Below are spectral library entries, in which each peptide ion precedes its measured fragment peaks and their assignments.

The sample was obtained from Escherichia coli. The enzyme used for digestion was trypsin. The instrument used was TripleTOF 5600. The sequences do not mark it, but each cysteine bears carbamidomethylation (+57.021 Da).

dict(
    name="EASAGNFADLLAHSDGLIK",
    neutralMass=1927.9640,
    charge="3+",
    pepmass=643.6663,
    mass=np.array([86.10,131.08,155.08,159.07,173.09,183.07,201.08,234.11,243.11,252.10,260.19,270.11,295.14,300.15,313.15,323.13,330.14,334.14,341.14,398.17,430.29,448.20,510.23,545.34,581.28,618.28,623.31,626.84,626.86,632.36,659.29,676.34,694.35,700.38,700.40,757.41,769.39,769.42,769.44,777.41,785.93,786.42,791.41,807.45,821.44,840.44,840.47,864.95,864.97,880.42,953.52,953.54,953.57,993.50,1181.65,1181.66,1181.71,1252.67,1252.73,1253.70,1311.68,1399.79,1424.73,1608.85]),
    ab=np.array([11,11,13,11,26,21,12,8,13,9,18,28,29,9,18,19,9,13,21,11,13,8,11,17,12,9,12,25,14,30,17,9,13,28,22,13,16,17,18,24,100,11,8,11,25,22,25,36,25,11,11,18,26,9,21,11,13,12,14,9,9,9,12,9]),
    ann=["imm L/I","","","","","","","","internal AGN","","y2","b3-H2O","","","","","internal SAGN","internal FAD","b4-H2O","b5-H2O","y4","","","","","","","y12^2+","","y6","","","","y13^2+","","y14^2+","","y7","","y15-NH3^2+","y15^2+","","","","y16^2+","y8","","y17^2+","","","","y9","","","","y11","","y12","","","","y13","",""]
)
How sure: 99%